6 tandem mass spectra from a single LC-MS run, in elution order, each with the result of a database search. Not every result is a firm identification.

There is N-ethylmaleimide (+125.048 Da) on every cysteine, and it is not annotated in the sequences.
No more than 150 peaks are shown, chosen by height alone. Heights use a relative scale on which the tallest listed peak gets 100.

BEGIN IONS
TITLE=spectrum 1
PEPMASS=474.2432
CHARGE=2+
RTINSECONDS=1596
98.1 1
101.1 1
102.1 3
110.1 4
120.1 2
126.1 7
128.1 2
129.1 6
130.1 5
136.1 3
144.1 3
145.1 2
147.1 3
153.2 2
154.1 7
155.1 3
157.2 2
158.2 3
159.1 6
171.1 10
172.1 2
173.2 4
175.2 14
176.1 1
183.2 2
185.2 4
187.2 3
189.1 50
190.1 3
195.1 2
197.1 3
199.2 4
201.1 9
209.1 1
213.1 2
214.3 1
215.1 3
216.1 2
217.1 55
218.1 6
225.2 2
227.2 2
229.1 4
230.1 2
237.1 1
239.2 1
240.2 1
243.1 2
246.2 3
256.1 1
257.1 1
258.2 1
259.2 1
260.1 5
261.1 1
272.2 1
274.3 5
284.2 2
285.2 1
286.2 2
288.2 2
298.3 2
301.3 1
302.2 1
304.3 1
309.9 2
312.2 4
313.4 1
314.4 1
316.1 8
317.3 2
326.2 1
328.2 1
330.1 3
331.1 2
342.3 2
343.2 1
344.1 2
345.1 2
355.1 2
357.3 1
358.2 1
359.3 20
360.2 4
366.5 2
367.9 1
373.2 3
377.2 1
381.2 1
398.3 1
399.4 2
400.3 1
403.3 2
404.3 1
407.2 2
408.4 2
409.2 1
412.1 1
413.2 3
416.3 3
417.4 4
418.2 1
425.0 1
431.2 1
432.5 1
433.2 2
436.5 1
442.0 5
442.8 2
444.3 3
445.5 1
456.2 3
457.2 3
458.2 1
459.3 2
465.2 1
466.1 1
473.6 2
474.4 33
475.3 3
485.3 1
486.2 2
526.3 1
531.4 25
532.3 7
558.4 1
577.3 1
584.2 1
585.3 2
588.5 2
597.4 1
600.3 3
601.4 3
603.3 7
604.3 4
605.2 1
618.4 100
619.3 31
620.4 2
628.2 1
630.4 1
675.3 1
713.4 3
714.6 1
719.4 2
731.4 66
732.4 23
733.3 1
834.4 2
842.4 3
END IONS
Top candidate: unidentified
Precursor neutral mass: 946.472 Da

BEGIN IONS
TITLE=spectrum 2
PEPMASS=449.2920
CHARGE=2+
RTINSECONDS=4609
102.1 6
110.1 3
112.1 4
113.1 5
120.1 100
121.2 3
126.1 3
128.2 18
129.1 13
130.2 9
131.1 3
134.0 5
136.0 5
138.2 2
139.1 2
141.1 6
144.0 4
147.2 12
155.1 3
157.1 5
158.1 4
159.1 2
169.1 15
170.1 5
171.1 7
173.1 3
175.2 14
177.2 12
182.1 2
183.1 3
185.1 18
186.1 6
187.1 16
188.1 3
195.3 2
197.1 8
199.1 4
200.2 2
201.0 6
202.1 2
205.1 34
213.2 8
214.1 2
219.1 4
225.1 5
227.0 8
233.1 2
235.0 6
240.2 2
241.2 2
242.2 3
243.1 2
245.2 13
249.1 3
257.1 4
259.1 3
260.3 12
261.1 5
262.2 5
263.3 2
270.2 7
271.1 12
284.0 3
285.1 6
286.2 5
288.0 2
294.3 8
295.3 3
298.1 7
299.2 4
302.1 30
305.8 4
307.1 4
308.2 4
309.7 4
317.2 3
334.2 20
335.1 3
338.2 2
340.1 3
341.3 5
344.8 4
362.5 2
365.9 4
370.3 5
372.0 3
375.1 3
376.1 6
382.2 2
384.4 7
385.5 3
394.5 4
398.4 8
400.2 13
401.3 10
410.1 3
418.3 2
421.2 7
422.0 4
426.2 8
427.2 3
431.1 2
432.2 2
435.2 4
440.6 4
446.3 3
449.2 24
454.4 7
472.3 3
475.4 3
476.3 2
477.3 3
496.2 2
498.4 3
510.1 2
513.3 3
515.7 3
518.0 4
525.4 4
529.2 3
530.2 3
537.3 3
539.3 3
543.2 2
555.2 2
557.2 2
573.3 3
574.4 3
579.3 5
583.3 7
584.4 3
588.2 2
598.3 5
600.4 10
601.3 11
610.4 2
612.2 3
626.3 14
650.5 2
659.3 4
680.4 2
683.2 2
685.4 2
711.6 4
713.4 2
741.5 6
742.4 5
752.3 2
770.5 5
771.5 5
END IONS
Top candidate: (+26.02)-TGIQVLLK [uncertain, 40%]; else something else [uncertain, 60%]
Precursor neutral mass: 896.569 Da
Matched peaks: 185.1: b2; 128.2: b1; 147.2: y1; 260.3: y2; 600.4: y5; 270.2: a3; 770.5: y7; 157.1: a2; 525.4: b5

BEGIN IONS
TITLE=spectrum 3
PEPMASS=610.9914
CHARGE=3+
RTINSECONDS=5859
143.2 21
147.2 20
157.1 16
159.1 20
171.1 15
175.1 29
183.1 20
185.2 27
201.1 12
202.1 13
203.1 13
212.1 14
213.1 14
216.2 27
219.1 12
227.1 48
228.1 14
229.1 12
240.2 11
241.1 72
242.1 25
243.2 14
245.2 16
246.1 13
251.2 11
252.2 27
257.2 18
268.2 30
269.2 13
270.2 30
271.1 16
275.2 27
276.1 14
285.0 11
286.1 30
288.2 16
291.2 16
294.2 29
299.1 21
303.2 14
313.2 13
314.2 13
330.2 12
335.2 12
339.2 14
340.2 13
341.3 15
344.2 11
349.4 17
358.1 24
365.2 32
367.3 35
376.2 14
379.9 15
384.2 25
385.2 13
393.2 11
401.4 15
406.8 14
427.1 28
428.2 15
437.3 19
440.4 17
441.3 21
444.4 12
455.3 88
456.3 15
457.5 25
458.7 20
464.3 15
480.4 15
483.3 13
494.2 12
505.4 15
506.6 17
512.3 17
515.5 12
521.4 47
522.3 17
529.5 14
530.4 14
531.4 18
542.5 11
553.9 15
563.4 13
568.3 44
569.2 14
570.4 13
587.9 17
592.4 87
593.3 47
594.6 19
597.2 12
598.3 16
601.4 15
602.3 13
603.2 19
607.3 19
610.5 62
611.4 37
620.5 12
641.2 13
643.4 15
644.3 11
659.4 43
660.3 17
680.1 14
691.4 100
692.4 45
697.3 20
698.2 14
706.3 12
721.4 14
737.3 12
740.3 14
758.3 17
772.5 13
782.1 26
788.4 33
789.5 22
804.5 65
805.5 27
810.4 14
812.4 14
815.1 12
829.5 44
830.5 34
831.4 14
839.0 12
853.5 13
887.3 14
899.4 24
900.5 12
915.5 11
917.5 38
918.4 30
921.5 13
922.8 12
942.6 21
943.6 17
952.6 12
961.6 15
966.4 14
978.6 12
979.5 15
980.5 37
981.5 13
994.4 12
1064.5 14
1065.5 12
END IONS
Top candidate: (+42.01)-VQGGALEDSQLVAGVAFK [probable, 85%]; else something else [outside chance, 15%]
Mods: acetylation on the N-terminus
Elemental formula: C81H131N21O27
Monoisotopic mass: 1829.9523 Da
Mass error: +0.0 ppm
Cleavages seen: 15 of 17
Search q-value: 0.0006
Precursor neutral mass: 1829.952 Da
Stretches of unproven order: V1-Q2
Matched peaks: 691.4: y7; 455.3: b5; 592.4: y6; 804.5: y8; 521.4: y5; 692.4: y7+i; 568.3: b6; 365.2: y3; 270.2: b2; 294.2: y2; 805.5: y8+i; 252.2: b2-H2O; 384.2: b4; 899.4: b9; 299.1: a3; 147.2: y1; 697.3: b7; 522.3: y5+i; 456.3: b5+i; 464.3: y4; 812.4: b8; 569.2: b6+i; 620.5: b12(2+); 900.5: b9+i

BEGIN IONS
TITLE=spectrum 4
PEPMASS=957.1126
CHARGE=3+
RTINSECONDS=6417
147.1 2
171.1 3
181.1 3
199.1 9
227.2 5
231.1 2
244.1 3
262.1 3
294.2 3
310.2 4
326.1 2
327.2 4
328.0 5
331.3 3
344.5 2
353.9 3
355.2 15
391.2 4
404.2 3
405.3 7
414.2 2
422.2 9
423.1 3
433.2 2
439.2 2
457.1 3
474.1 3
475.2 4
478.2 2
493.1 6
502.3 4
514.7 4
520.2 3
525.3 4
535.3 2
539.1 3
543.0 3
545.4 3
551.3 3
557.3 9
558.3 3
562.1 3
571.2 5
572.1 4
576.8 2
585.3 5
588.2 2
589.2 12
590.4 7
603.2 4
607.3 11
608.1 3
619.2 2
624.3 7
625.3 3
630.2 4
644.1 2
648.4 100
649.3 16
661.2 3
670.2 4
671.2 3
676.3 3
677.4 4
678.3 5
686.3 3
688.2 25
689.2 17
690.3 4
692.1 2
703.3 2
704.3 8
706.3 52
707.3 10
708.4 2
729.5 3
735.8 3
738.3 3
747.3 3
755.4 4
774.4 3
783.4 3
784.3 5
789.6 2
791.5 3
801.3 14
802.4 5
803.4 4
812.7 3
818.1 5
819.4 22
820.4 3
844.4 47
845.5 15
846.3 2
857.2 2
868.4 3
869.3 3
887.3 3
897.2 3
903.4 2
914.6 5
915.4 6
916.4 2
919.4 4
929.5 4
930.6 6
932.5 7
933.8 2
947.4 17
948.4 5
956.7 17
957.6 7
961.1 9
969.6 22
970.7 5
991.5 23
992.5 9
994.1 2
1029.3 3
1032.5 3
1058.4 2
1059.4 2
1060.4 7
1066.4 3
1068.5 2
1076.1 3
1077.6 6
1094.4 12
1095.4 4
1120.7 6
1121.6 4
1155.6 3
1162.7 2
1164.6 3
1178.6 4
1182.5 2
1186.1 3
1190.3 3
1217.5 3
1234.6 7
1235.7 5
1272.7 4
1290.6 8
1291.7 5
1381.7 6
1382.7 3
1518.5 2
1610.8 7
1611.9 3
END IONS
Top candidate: (+42.01)-SSEM(+15.99)NVLIPTEGGDFNEFPVPEQFK [favoured, 80%]; else something else [outside chance, 20%]
Precursor neutral mass: 2868.316 Da
Matched peaks: 648.4: y5; 706.3: b6; 844.4: y7; 688.2: b6-H2O; 991.5: y8; 969.6: y17(2+); 819.4: b7; 649.3: y5+i; 845.5: y7+i; 801.3: b7-H2O; 589.2: b5-H2O; 607.3: b5; 707.3: b6+i; 199.1: b2-H2O; 422.2: y3; 992.5: y8+i; 1610.8: y14; 932.5: b8; 405.3: y3-NH3; 1234.6: y10; 1381.7: y11; 915.4: b8-NH3; 1120.7: y9; 1235.7: y10+i; 475.2: b4-H2O; 1121.6: y9+i; 608.1: b5+i; 551.3: y4; 820.4: b7+i; 1382.7: y11+i; 1611.9: y14+i; 423.1: y3+i; 294.2: y2; 147.1: y1; 916.4: b8-NH3+i

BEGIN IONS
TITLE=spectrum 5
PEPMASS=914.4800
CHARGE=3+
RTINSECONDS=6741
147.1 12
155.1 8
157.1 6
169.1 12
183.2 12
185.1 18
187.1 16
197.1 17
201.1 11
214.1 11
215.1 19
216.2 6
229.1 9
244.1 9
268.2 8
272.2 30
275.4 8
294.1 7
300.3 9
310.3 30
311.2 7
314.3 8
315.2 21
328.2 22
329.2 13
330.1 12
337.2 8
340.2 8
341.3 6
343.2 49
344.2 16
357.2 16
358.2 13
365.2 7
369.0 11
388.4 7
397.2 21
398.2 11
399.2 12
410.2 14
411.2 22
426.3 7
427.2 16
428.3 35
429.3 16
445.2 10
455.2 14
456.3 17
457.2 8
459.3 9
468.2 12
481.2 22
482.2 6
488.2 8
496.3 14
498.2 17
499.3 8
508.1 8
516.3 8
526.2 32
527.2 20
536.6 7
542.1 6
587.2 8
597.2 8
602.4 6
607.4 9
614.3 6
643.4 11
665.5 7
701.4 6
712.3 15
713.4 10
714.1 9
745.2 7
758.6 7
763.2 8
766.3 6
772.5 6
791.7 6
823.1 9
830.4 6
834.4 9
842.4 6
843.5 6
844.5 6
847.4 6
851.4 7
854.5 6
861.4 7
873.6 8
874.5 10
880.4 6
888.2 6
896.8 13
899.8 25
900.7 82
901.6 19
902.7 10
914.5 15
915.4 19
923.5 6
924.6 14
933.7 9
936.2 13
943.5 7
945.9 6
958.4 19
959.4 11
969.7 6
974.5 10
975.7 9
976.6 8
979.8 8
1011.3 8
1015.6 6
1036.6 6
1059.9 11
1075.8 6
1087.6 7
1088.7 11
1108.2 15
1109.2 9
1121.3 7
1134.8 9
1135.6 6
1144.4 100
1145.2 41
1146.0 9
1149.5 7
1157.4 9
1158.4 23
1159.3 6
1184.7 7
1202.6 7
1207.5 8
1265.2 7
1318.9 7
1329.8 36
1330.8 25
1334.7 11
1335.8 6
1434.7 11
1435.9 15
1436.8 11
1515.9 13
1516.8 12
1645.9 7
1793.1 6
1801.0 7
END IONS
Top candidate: LTLVCESAPGPITMDLTGDLEALKK selected as M+1 [probable, 90%]
Mods: only the fixed ones
Elemental formula: C120H202N28O40S2
Monoisotopic mass: 2739.4075 Da
Cleavages seen: 15 of 24
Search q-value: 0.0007
Precursor neutral mass: 2740.418 Da (M+1 peak)
Stretches of unproven order: L1-T2, C5-P9, P11-I12, T13-M14, G18-D19, L20-E21
Matched peaks: 310.3: b3-H2O; 328.2: b3; 215.1: b2; 197.1: b2-H2O; 187.1: a2; 427.2: b4; 147.1: y1; 1434.7: y13; 974.5: y9; 300.3: a3; 823.1: y15(2+); 459.3: y4; 1207.5: y22(2+); 275.4: y2; 873.6: y8; 1184.7: y11-H2O; 1087.6: y10; 851.4: y16(2+); 1202.6: y11; 388.4: y3; 701.4: y6

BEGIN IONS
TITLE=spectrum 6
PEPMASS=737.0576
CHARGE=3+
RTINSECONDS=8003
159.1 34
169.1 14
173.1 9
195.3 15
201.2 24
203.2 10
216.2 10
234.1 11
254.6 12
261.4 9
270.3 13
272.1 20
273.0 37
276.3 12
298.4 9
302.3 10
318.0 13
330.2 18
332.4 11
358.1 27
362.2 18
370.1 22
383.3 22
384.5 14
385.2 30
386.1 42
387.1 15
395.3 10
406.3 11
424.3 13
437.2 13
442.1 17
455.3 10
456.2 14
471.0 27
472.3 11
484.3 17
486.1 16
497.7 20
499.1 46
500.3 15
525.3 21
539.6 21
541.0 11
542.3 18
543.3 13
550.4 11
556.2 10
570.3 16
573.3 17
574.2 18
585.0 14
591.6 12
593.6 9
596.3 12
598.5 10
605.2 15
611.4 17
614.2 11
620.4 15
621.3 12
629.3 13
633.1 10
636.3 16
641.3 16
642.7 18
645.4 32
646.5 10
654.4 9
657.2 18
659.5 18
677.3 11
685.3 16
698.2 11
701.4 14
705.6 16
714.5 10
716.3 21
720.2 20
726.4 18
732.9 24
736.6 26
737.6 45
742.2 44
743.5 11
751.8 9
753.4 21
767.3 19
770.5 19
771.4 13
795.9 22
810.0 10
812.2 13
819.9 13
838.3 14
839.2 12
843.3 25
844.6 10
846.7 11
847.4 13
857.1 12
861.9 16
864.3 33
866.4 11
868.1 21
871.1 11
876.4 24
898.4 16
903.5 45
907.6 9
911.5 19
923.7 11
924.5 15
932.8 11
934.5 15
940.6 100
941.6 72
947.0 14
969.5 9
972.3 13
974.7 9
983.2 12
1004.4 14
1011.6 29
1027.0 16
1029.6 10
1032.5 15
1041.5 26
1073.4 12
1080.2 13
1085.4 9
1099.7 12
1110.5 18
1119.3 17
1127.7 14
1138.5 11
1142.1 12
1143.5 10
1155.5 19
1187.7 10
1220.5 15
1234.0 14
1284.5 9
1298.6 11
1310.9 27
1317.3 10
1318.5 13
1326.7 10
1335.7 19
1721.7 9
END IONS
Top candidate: (+42.01)-DDLIASILSEVAPTPLDELR [probable, 90%]
Mods: acetylation on the N-terminus
Elemental formula: C97H161N23O35
Monoisotopic mass: 2208.1525 Da
Mass error: -0.7 ppm
Cleavages seen: 14 of 19
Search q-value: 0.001
Precursor neutral mass: 2208.151 Da
Stretches of unproven order: D1-D2, L16-R20
Matched peaks: 940.6: y8; 941.6: y8+i; 499.1: b4; 903.5: y17-H2O(2+); 742.2: y6; 386.1: b3; 273.0: b2; 645.4: y5; 1011.6: y9; 358.1: a3; 843.3: y7; 770.5: b7; 1110.5: y10; 657.2: b6; 570.3: b5; 500.3: b4+i; 387.1: b3+i; 620.4: y11(2+); 550.4: b10(2+); 646.5: y5+i; 1326.7: y12

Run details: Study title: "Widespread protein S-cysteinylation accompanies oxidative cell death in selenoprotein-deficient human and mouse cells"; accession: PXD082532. Species in the dataset: Homo sapiens and Mus musculus. In situ TCA precipitation, lysis with NEM thiol blocking, acetone re-precipitation, in-gel trypsin digestion; C18 nanoLC 130-min gradient, Orbitrap Fusion Lumos with FAIMS (-40/-55/-70 V), DDA with HCD and ion-trap MS2. Sample details: extract: in-gel tryptic digest. The protease here was trypsin. How were the spectra acquired? On Orbitrap Fusion Lumos, using HCD. MS2 resolution: low (0.5 m/z tolerance).